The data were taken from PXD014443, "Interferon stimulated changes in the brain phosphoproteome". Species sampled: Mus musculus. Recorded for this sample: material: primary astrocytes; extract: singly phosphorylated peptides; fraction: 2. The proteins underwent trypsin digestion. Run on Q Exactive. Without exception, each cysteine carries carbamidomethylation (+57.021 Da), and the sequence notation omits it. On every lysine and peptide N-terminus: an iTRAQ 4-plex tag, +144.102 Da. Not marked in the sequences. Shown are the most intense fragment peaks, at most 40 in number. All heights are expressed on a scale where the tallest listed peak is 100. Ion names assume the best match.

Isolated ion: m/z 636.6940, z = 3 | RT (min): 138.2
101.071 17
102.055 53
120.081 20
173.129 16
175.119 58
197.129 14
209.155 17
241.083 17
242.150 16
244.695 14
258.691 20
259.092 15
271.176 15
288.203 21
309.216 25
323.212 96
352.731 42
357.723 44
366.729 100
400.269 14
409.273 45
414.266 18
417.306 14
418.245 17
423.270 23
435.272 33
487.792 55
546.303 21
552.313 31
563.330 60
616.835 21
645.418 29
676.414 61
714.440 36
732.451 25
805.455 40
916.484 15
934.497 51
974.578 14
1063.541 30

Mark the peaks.
b4++ 366.729
b3++ 323.212
y5 676.414
y4 563.330
y1 175.119
b6++ 487.792
Imm-E 102.055
y7 934.497
b4-H2O++ 357.723
y6 805.455
b4-H2O 714.440
y3 435.272
b7++ 552.313
y8 1063.541
b3 645.418
b4 732.451
b5++ 423.270
y4-NH3 546.303
b8++ 616.835
y2 288.203
Imm-F 120.081
b2++ 258.691
b5-H2O++ 414.266
internal EE-H2O 241.083
b1++ 209.155
y3-NH3 418.245
Imm-Q 101.071
internal IQ 242.150
internal EE 259.092
y7-H2O 916.484
y2-NH3 271.176
b6 974.578
b1 417.306

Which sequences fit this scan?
{"KVESLEEEIQFLR": "high"}

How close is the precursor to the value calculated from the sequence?
Theoretical m/z 636.6942; mass error -0.3 ppm.